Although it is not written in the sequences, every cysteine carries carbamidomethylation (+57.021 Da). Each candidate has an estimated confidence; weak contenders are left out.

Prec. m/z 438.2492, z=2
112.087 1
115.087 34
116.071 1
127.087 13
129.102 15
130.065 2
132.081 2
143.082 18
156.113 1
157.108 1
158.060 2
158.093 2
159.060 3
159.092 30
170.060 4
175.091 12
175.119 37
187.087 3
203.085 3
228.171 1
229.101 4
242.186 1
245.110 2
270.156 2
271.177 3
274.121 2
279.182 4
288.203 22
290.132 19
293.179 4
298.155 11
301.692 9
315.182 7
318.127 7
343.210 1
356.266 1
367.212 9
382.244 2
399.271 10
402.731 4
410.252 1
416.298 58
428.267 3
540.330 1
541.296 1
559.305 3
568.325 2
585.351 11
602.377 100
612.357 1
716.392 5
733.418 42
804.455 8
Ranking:
1. AAMWKLR, probability 99%
Modifications: none
Chemical formula: C40H66N12O8S
Calculated monoisotopic mass: 874.4847 Da
Precursor mass error: -1.0 ppm
Cleavages seen: 6 of 6
Annotation:
112.087 1 imm(R-NH3)
115.087 34 a2
116.071 1 ?
127.087 13 ?
129.102 15 ?
130.065 2 ?
132.081 2 ?
143.082 18 b2
156.113 1 ?
157.108 1 y1-H2O
158.060 2 ?
158.093 2 y1-NH3
159.060 3 ?
159.092 30 imm(W)
170.060 4 ?
175.091 12 AM-CO internal
175.119 37 y1
187.087 3 ?
203.085 3 AM internal
228.171 1 ?
229.101 4 ?
242.186 1 KL internal
245.110 2 ?
270.156 2 ?
271.177 3 y2-NH3
274.121 2 b3
279.182 4 ?
288.203 22 y2
290.132 19 MW-CO internal
293.179 4 y4-NH3++
298.155 11 ?
301.692 9 y4++
315.182 7 WK internal
318.127 7 MW internal
343.210 1 ?
356.266 1 ?
367.212 9 y5++
382.244 2 ?
399.271 10 y3-NH3
402.731 4 y6++
410.252 1 ?
416.298 58 y3
428.267 3 WKL internal
540.330 1 ?
541.296 1 ?
559.305 3 MWKL internal
568.325 2 ?
585.351 11 y4-NH3
602.377 100 y4
612.357 1 ?
716.392 5 y5-NH3
733.418 42 y5
804.455 8 y6

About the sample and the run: Sample conditions: run type: standard. Fragmented by HCD. The peptides are synthetic standards.